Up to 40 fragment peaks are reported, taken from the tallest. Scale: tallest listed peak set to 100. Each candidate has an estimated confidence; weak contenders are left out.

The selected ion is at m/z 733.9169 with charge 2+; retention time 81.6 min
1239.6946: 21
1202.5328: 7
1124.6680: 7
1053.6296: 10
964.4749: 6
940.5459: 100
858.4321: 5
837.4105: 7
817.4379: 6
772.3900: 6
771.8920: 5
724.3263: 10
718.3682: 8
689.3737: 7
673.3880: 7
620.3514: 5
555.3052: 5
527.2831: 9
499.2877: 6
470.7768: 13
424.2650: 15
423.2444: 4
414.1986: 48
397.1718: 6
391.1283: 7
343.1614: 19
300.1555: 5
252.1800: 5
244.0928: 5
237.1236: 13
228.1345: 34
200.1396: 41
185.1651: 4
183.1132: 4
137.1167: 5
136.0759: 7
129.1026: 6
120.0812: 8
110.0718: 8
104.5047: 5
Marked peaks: {"y(2) +PK(+8.01)": 252.1800, "y(4) +GN": 423.2444, "y(6) +HI": 673.3880, "y(9) +PAV": 940.5459, "y(9)(2+)": 470.7768, "y(10) +L": 1053.6296, "y(11) +A": 1124.6680, "y(12) +D": 1239.6946, "y(12)(2+)": 620.3514, "b(2) +NI": 228.1345, "b(3) +D": 343.1614, "b(4) +A": 414.1986, "b(5) +L": 527.2831, "y(1)-H2O": 137.1167, "b(4)-NH3": 397.1718, "a(2)": 200.1396, "a(5)": 499.2877, "int(IDA)": 300.1555, "Imm-H": 110.0718}
Putative peptide: NIDALPAVHIGNPK(+8.01), probability 0.99
Chemical formula: C59[13C]6H107N17[15N]2O19
Bond coverage: 7 of 13
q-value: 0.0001
From protein: Phenylalanine--tRNA ligase beta subunit (beta-PheRS, Q9VCA5)
Position in protein: 428-441
Precursor neutral mass: 1465.819 Da
Residues the ladder does not order: N1-I2, P6-V8, H9-I10, G11-N12, P13-K14

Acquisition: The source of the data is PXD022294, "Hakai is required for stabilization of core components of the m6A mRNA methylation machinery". Sample: Drosophila melanogaster. The sample: strain: S2R+; material: cells; silac mix: Hakai knockdown (heavy) vs lacZ control knockdown (light), forward. Proteolysis was carried out with trypsin. Mass spectrometer: Q Exactive Plus. Fragmentation method: HCD.